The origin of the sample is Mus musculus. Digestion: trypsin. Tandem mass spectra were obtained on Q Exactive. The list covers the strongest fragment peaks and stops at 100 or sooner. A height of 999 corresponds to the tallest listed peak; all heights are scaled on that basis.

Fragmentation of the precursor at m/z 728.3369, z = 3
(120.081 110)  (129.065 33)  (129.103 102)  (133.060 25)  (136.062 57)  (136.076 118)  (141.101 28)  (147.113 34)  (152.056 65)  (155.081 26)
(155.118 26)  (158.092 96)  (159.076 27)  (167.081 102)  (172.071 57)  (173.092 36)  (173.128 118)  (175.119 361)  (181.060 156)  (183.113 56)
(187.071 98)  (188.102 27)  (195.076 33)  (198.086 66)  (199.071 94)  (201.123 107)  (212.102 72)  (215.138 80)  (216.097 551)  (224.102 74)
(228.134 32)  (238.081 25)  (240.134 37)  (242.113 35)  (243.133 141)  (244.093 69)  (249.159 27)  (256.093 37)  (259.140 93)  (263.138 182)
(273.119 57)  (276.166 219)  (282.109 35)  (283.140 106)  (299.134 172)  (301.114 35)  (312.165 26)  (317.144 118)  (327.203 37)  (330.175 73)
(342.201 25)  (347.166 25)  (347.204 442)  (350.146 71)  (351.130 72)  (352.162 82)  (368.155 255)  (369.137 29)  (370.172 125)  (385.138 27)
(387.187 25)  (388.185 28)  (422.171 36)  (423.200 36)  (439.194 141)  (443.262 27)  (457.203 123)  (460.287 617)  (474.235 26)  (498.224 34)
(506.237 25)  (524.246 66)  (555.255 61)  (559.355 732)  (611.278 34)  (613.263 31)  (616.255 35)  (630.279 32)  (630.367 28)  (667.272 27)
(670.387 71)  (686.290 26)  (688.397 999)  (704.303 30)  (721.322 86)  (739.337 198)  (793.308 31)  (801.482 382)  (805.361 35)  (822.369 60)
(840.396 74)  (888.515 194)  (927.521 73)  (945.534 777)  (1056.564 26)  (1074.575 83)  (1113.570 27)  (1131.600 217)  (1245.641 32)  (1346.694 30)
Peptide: SQTAS[+79.9663]PGQTNGEGSLEVLATR
Probability correct: 95%
Other contenders: none found
Molecular formula: C85H144N27O38P
Theoretical neutral mass: 2181.9903 Da
Precursor error: -0.7 ppm
Explained intensity: 74%
Bonds covered: 16 of 20
Protein match: PDZ and LIM domain protein 2 (Pdlim2, Q8R1G6)
Protein positions: 83-103
Organism: Mus musculus
Precursor neutral mass: 2181.989 Da
Residues the ladder does not order: S1-Q2, S5-Q8
Identified fragments: int(PG) at 155.081, y1-NH3+ at 158.092, int(GE-CO) at 159.076, int(NG) at 172.071, int(TA) at 173.092, int(SL-CO) at 173.128, y1+ at 175.119, int(SL-H2O) at 183.113, int(GE) at 187.071, a2+ at 188.102, b2-H2O+ at 198.086, b2-NH3+ at 199.071, int(SL) at 201.123, int(LE-CO) at 215.138, b2+ at 216.097, int(LE) at 243.133, int(GEG) at 244.093, y2-NH3+ at 259.140, int(TNG) at 273.119, y2+ at 276.166, int(PGQ) at 283.140, b3-H2O+ at 299.134, int(NGE) at 301.114, b3+ at 317.144, y3-NH3+ at 330.175, int(LEV) at 342.201, y3+ at 347.204, b4-H2O+ at 370.172, int(EGSL) at 387.187, b4+ at 388.185, y4-NH3+ at 443.262, b5-H3PO4+ at 457.203, y4+ at 460.287, int(PGQTNG) at 555.255, y5+ at 559.355, b7-H3PO4+ at 611.278, y6-H2O+ at 670.387, y6+ at 688.397, b8-H3PO4+ at 739.337, y7+ at 801.482, y8+ at 888.515, y9-H2O+ at 927.521, y9+ at 945.534, y10-H2O+ at 1056.564, y10+ at 1074.575, y11+ at 1131.600, y12+ at 1245.641, y13+ at 1346.694